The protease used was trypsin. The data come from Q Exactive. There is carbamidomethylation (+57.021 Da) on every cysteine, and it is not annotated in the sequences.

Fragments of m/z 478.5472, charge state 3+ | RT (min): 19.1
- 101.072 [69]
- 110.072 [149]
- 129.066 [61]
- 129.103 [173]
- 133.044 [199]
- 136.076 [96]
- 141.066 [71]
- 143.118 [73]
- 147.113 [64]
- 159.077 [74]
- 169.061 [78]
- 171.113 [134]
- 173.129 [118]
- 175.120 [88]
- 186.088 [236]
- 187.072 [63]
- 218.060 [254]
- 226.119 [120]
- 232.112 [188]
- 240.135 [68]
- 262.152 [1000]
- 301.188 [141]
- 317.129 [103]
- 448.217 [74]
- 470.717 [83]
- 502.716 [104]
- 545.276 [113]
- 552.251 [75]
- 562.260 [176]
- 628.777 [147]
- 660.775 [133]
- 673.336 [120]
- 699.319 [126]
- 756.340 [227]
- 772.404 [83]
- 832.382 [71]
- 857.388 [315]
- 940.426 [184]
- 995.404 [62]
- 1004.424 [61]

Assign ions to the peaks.
175.120 y1 +R; 262.152 y2 +S; 448.217 y4 +AD; 562.260 y5 +N; 699.319 y6 +H; 756.340 y7 +G; 857.388 y8 +T; 1004.424 y9 +M[+15.9949]; 502.716 y9++; 552.251 y10++ +V; 660.775 y12++ +GC; 171.113 b2 +IG; 940.426 y9-CH4SO; 470.717 y9-CH4SO++; 628.777 y12-CH4SO++; 143.118 a2; 141.066 int TG-H2O; 159.077 int TG; 186.088 int NA; 187.072 int AD; 218.060 int GC; 317.129 int GCV; 110.072 immonium H; 133.044 immonium C(cam)

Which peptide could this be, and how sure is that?
IGCVM[+15.9949]TGHNADSR
Confidence in the match: 99%
Runners-up: n/a